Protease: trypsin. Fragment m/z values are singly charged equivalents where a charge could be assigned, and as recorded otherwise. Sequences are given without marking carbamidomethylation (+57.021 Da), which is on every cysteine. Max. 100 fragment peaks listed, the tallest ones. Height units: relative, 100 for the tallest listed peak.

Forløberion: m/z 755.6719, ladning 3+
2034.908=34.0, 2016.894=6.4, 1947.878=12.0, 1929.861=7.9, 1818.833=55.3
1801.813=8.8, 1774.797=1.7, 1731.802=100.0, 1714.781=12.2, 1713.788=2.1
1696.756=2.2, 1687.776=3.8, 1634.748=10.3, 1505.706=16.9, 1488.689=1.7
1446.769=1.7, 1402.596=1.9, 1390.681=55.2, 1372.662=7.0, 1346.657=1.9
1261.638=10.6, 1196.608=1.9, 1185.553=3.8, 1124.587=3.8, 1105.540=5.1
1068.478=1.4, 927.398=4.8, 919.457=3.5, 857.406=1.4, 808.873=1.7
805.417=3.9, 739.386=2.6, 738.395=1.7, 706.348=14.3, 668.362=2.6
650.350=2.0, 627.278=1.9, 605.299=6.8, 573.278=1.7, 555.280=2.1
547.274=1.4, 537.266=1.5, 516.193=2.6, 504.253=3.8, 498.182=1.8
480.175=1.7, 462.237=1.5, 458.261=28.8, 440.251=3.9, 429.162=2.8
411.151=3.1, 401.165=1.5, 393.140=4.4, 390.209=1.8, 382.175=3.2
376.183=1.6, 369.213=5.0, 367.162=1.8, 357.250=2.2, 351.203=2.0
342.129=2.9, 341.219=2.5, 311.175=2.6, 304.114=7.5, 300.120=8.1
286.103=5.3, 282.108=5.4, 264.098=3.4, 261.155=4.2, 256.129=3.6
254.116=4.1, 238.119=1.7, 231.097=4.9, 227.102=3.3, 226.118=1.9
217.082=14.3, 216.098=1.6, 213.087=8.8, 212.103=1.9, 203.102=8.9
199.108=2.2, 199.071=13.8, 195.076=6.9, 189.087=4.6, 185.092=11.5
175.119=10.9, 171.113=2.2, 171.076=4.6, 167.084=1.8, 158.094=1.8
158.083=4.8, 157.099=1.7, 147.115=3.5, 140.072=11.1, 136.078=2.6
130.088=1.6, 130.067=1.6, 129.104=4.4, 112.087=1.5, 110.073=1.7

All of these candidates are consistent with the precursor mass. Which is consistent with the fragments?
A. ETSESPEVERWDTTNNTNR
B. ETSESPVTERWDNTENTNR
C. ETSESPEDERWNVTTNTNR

C - ETSESPEDERWNVTTNTNR. Series b and y, matched ions: 11 for A, 10 for B and 18 for C.

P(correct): 0.99
Fragment ions: 175.12 = y1 | 390.21 = y3 | 504.25 = y4 | 605.30 = y5 | 706.35 = y6 | 805.42 = y7 | 919.46 = y8 | 1105.54 = y9 | 1261.64 = y10 | 1390.68 = y11 | 1505.71 = y12 | 1634.75 = y13 | 1731.80 = y14 | 1818.83 = y15 | 1947.88 = y16 | 2034.91 = y17 | 1068.48 = y18 2+ | 231.10 = b2 | 158.09 = y1-NH3 | 1372.66 = y11-H2O | 1488.69 = y12-NH3 | 808.87 = y13-H2O 2+ | 1713.79 = y14-H2O | 1714.78 = y14-NH3 | 857.41 = y14-H2O 2+ | 1801.81 = y15-NH3 | 1929.86 = y16-H2O | 2016.89 = y17-H2O | 213.09 = b2-H2O | 300.12 = b3-H2O | 429.16 = b4-H2O | 516.19 = b5-H2O | 203.10 = a2 | 157.10 = internal SP-CO | 171.08 = internal TS-H2O | 185.09 = internal SP | 189.09 = internal TS | 199.07 = internal SE-H2O | 199.11 = internal PE-CO | 216.10 = internal TN | 217.08 = internal SE | 227.10 = internal PE | 286.10 = internal SES-H2O | 304.11 = internal SES | 342.13 = internal PED | 401.17 = internal SESP | 112.09 = imm. R-NH3